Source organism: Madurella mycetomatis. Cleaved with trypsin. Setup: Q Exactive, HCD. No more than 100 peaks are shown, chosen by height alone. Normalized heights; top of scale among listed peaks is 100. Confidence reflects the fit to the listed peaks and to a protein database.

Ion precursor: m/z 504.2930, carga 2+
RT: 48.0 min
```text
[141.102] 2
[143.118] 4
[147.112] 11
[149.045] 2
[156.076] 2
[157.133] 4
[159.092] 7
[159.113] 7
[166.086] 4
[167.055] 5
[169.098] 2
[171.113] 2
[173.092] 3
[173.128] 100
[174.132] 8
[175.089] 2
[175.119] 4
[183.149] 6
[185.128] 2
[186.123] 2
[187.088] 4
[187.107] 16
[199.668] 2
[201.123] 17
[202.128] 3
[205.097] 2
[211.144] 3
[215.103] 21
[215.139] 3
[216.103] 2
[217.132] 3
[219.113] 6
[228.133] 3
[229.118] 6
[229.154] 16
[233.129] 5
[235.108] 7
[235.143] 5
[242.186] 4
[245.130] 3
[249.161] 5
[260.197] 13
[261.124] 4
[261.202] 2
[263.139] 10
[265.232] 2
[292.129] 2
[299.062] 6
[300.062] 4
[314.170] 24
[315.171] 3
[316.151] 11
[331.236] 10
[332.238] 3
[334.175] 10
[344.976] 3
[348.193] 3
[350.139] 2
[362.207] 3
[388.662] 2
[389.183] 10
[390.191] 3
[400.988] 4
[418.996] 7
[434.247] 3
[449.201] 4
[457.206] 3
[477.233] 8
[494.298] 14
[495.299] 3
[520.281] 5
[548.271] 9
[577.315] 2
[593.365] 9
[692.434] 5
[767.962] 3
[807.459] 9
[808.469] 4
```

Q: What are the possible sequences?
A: SLDVVYALK
Chance of being right: 99%

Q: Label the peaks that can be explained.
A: y1 147.112, y2 260.197, y3 331.236, y4 494.298, y5 593.365, y6 692.434, y7 807.459, b2 201.123, b3 316.151, y2-H2O 242.186, a2 173.128, internal DVV 314.170, internal VYA 334.175, internal YAL 348.193, internal VVY 362.207, internal DVVY 477.233, a2 isotope 174.132, b2 isotope 202.128, y2 isotope 261.202, internal DVV isotope 315.171, y3 isotope 332.238, y4 isotope 495.299, y7 isotope 808.469